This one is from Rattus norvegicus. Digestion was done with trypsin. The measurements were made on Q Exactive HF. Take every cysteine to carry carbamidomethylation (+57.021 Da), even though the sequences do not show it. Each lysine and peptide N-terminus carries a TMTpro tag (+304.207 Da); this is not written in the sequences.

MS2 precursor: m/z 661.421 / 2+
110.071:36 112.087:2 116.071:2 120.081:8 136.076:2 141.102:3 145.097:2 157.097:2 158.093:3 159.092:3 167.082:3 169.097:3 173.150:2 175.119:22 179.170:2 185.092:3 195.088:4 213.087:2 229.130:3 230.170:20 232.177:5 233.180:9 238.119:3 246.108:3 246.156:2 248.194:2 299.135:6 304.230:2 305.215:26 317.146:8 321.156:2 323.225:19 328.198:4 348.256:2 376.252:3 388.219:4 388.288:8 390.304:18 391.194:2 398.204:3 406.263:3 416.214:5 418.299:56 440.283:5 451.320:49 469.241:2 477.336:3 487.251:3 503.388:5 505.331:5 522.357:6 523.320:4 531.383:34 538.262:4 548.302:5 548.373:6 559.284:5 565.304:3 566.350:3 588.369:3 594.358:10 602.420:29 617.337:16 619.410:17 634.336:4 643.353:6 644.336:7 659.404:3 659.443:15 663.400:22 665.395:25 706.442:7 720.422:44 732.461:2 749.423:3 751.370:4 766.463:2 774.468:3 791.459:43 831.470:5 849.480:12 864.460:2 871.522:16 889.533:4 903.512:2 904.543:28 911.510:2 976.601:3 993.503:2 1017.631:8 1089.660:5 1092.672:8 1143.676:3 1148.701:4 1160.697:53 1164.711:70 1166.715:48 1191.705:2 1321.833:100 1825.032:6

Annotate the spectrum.
1321.833 is parent+; 418.299 is b1+; 451.320 is y1+; 720.422 is y4+; 791.459 is y5+; 531.383 is b2+; 602.420 is b3+; 904.543 is y6+; 305.215 is intact tag; 663.400 is y3+; 390.304 is a1+; 871.522 is b6+; 659.443 is b4+; 503.388 is a2+; 566.350 is y2+

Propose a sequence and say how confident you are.
LIAGPDK
Chance of being right: 85%
Competing matches: LLAGPDK (prob. 15%)
Leucine and isoleucine cannot be told apart here.

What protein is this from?
Nicotinate phosphoribosyltransferase (Naprt, Q6XQN1), residues 157 to 163; the same sequence is also encoded elsewhere (other genes: 3).

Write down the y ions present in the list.
y1, y2, y3, y4, y5 and y6.

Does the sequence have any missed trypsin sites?
It has none.

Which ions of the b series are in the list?
b1, b2, b3, b4 and b6.